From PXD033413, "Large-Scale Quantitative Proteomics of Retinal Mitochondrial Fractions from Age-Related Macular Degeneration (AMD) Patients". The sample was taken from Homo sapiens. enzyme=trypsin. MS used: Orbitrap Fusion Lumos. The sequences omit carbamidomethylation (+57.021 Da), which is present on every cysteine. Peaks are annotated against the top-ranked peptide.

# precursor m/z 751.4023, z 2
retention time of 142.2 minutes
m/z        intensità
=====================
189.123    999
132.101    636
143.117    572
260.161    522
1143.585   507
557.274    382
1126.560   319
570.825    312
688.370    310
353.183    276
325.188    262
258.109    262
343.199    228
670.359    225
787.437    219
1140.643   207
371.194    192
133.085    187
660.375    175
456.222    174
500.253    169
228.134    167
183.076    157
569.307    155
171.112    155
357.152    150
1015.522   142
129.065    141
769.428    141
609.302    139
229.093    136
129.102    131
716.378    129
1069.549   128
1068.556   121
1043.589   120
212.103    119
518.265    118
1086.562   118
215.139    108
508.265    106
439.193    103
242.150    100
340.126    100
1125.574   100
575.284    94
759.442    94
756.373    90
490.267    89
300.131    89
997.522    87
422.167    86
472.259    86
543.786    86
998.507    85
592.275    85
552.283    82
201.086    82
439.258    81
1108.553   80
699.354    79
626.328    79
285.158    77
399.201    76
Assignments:
mz,ion
132.101,y1 +I
189.123,y2 +G
260.161,y3 +A
201.086,b2 +EA
258.109,b3 +G
371.194,b4 +L
518.265,b5 +F
575.284,b6 +G
688.370,b7 +L
787.437,b8 +V
1015.522,b10 +NN
1086.562,b11 +A
1143.585,b12 +G
171.112,y2-H2O
242.150,y3-H2O
183.076,b2-H2O
353.183,b4-H2O
500.253,b5-H2O
557.274,b6-H2O
670.359,b7-H2O
769.428,b8-H2O
997.522,b10-H2O
998.507,b10-NH3
1068.556,b11-H2O
1069.549,b11-NH3
1125.574,b12-H2O
1126.560,b12-NH3
343.199,a4
490.267,a5
660.375,a7
759.442,a8
129.065,internal-AG
228.134,internal-AGV
229.093,internal-NN
285.158,internal-GVAG
300.131,internal-NNA
357.152,internal-NNAG
399.201,internal-VNNA
Candidate: EAGLFGLVNNAGVAGI, secure, 99%
Chemical formula: C67H108N18O21; Calculated monoisotopic mass: 1500.7936 Da; Error: -2.4 ppm; Bonds covered: 13 of 15; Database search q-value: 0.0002; From protein: Retinol dehydrogenase 5 (RDH5, Q92781); Location: 102-117; Neutral mass: 1500.790 Da; Order not shown by the fragments: E1-A2